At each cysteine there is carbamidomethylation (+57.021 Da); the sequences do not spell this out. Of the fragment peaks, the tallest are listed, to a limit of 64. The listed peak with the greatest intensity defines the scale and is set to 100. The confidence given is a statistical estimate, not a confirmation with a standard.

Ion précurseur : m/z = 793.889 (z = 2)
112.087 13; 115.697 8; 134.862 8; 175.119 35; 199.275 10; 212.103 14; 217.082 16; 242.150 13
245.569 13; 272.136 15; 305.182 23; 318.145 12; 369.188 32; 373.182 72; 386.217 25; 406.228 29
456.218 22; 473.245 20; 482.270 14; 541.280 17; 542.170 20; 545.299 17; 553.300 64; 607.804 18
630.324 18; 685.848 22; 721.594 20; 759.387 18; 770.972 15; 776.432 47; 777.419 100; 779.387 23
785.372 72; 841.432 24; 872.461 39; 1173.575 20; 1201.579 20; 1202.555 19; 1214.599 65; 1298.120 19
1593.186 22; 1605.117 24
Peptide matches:
1) SERPVNSACISPNR, probability 0.90
Chemical formula: C63H107N23O23S | Bond coverage: 6 of 13 | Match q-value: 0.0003 | Neutral mass: 1585.763 Da | Residues the ladder does not order: S1-E2, P4-A8, C9-I10, P12-N13
Peak assignments:
112.087  R-NH3 immonium
175.119  y1
212.103  int(PN)
217.082  b2
272.136  y2-NH3
369.188  y3-NH3
373.182  b3
386.217  y3
456.218  y4-NH3
473.245  y4
482.270  int(ERPV)
607.804  y11^2
685.848  y12^2
785.372  prec-NH3^2
841.432  b8
1173.575  a11
1201.579  b11
1214.599  y11

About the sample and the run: Digestion enzyme: trypsin. Frag. method: HCD.